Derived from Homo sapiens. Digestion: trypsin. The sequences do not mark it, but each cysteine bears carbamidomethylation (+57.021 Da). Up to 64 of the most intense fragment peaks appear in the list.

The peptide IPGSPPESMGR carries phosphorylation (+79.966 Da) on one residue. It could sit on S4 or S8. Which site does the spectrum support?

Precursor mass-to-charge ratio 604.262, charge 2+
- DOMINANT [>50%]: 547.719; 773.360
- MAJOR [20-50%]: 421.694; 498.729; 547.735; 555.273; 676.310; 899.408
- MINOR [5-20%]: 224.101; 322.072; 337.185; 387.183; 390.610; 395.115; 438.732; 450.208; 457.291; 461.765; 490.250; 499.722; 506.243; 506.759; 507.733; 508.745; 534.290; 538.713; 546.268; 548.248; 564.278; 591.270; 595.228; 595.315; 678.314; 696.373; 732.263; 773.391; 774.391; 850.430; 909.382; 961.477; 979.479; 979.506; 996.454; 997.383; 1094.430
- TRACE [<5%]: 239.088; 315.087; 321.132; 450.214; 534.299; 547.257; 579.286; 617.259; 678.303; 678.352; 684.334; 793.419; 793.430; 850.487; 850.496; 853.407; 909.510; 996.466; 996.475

The modification is on S4: IPGS[Phospho]PPESMGR. The evidence from y7++ at 387.183, y6+ at 676.310 and y7+ at 773.360 fits S4 and not S8.

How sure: secure, 99%
Annotation: 450.214 (y4+) | 676.310 (y6+) | 773.360 (y7+) | 387.183 (y7++) | 997.383 (y9+) | 1094.430 (y10+) | 547.719 (y10++) | 421.694 (y8-H3PO4++) | 899.408 (y9-H3PO4+) | 450.208 (y9-H3PO4++) | 996.454 (y10-H3PO4+) | 498.729 (y10-H3PO4++) | 538.713 (y10-H2O++) | 337.185 (b4-H3PO4+) | 555.273 (parent-H3PO4++)